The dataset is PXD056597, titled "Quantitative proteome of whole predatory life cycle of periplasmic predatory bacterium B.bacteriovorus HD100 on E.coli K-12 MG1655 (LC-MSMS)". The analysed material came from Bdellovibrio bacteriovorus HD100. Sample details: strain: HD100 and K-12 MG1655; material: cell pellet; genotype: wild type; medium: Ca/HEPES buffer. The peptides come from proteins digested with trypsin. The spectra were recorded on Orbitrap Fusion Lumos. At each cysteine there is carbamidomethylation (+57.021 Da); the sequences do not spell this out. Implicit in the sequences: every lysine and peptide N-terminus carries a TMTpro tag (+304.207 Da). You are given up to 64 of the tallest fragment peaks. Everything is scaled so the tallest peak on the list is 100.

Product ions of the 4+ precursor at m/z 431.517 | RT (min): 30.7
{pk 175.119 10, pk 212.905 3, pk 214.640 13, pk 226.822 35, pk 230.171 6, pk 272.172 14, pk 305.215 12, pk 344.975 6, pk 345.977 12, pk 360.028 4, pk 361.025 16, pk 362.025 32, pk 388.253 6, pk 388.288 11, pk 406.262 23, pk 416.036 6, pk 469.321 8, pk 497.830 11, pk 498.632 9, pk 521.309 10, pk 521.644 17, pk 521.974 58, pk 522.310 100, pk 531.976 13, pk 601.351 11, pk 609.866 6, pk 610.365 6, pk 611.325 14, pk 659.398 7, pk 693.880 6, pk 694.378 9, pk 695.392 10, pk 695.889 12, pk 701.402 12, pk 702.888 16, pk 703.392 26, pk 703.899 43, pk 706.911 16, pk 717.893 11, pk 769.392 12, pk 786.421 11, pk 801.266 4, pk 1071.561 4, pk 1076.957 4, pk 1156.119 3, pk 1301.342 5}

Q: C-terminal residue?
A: Arginine [R].

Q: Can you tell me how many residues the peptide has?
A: Residue count: 10.

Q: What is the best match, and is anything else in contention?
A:
1) TVKGTAERPR: very high, 99%

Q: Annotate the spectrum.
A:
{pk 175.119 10 y1, pk 212.905 3 none, pk 214.640 13 y3^2, pk 226.822 35 none, pk 230.171 6 none, pk 272.172 14 y2, pk 305.215 12 whole tag, pk 344.975 6 none, pk 345.977 12 none, pk 360.028 4 none, pk 361.025 16 none, pk 362.025 32 none, pk 388.253 6 none, pk 388.288 11 none, pk 406.262 23 b1, pk 416.036 6 none, pk 469.321 8 b3^2, pk 497.830 11 b4^2, pk 498.632 9 none, pk 521.309 10 none, pk 521.644 17 none, pk 521.974 58 none, pk 522.310 100 none, pk 531.976 13 none, pk 601.351 11 y8-NH3^2, pk 609.866 6 y8^2, pk 610.365 6 y8^2 13C, pk 611.325 14 y5-NH3, pk 659.398 7 y9^2, pk 693.880 6 none, pk 694.378 9 none, pk 695.392 10 none, pk 695.889 12 none, pk 701.402 12 none, pk 702.888 16 none, pk 703.392 26 none, pk 703.899 43 none, pk 706.911 16 none, pk 717.893 11 none, pk 769.392 12 y7-NH3, pk 786.421 11 y7, pk 801.266 4 none, pk 1071.561 4 none, pk 1076.957 4 none, pk 1156.119 3 none, pk 1301.342 5 none}

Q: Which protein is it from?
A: Large ribosomal subunit protein uL18 (rplR, Q6MJ28), residues 26 to 35.

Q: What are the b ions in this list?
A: b1, b3 and b4.

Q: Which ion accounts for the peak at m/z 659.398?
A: The signal at m/z 659.398 corresponds to y9^2, namely the last 9 residues (VKGTAERPR), charge 2+.